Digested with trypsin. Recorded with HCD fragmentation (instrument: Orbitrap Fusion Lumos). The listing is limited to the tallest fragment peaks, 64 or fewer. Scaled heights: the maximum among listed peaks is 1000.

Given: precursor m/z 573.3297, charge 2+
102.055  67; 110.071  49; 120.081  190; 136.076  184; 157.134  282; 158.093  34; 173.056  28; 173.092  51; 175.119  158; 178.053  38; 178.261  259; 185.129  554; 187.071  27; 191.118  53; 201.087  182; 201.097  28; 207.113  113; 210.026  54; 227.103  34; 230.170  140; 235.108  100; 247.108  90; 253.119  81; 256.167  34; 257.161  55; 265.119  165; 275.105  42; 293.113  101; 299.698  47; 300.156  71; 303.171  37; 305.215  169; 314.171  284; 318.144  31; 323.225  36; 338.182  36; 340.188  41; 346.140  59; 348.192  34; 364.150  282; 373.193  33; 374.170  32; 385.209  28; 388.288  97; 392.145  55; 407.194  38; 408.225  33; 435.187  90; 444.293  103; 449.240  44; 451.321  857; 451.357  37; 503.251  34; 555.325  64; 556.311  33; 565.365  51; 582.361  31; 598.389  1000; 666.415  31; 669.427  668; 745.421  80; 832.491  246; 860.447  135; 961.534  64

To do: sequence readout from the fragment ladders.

For the precursor at m/z 573.3297 in charge state 2+, the neutral mass is 1144.645 Da.

Here is the y series, read from the C-terminus and starting from water plus a proton (19.018):
y1 451.321: +432.303 = K(+304.21)
y2 598.389: +147.068 = F
y3 669.427: +71.038 = A
y4 832.491: +163.064 = Y
y5 961.534: +129.043 = E
The whole peptide (MH+) lies 184.12 above the last y ion, matching a gap consistent with A + L/I

Start at 1.007 (a proton) and follow the b series from the N-terminus:
b2 185.129: +184.122 = a gap consistent with A + L/I
b3 314.171: +129.042 = E

Reading, N- to C-terminus: [184.122 Da]EYAFK(+304.21) (unresolved stretches are given as masses).

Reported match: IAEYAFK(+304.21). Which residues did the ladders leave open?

184.122: IA, 184.121 by calculation
Its calculated mass is 1144.645 Da, and the precursor gives 1144.645.

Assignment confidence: high
Ions assigned: 102.055 imm. E, 120.081 imm. F, 136.076 imm. Y, 157.134 a2+, 173.092 internal-AE-CO, 185.129 b2+, 201.087 internal-AE, 207.113 internal-YA-CO, 235.108 internal-YA, 265.119 internal-EY-CO, 275.105 internal-EY-H2O, 293.113 internal-EY, 305.215 whole tag, 314.171 b3+, 346.140 internal-AEY-H2O, 364.150 internal-AEY, 435.187 internal-AEYA, 451.321 y1+, 598.389 y2+, 669.427 y3+, 832.491 y4+, 961.534 y5+